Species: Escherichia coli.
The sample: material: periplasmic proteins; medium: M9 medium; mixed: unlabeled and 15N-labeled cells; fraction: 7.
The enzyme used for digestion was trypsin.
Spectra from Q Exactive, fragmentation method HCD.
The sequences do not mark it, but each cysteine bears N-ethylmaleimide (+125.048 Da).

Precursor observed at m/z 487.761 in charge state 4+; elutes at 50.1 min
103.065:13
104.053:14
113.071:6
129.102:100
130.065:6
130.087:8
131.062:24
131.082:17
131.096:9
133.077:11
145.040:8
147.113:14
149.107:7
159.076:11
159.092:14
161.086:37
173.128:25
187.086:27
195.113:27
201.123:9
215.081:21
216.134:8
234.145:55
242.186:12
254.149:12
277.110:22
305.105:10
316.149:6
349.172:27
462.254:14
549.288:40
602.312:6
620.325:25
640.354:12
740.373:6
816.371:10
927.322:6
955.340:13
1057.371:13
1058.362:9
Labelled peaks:
y1: 147.113
y2: 234.145
y3: 349.172
y4: 462.254
y5: 549.288
y6: 620.325
b2: 159.076
y1-18: 129.102
y1-17: 130.087
y2-18: 216.134
y6-18: 602.312
b3-18: 254.149
a2: 131.082
internal SLD: 316.149
imm M: 104.053
imm W: 159.092
Possible sequences:
1. ASLKPTKWDGMLASLDSK (0.90)
Modified residues: none | Formula: C86H142N22O27S | Theoretical neutral mass: 1947.0135 Da | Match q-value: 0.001 | Source protein: L-cystine-binding protein TcyJ (tcyJ, P0AEM9) | Position in protein: 82-99 | Organism: Escherichia coli | Cleavage: one end was not made by the enzyme | Residues whose order the peaks leave open: A1-S2, L3-L12